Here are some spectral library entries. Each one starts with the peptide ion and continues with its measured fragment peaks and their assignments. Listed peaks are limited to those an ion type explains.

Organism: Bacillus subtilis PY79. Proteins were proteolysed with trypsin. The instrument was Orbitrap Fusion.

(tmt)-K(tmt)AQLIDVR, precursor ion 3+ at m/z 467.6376
mass 158.093 | intensity 5 | assignment y1-NH3
mass 175.119 | intensity 25 | assignment y1
mass 230.171 | intensity 21 | assignment cleaved tag
mass 257.161 | intensity 8 | assignment y2-NH3
mass 274.188 | intensity 100 | assignment y2
mass 559.435 | intensity 11 | assignment a1
mass 587.430 | intensity 10 | assignment b1
mass 630.471 | intensity 7 | assignment a2
mass 658.468 | intensity 9 | assignment b2
mass 758.531 | intensity 19 | assignment a3
mass 786.527 | intensity 52 | assignment b3
mass 814.480 | intensity 4 | assignment y7
mass 871.610 | intensity 21 | assignment a4
mass 899.610 | intensity 26 | assignment b4
mass 984.700 | intensity 5 | assignment a5
mass 1012.694 | intensity 8 | assignment b5
mass 1127.720 | intensity 51 | assignment b6
Match confidence: 0.99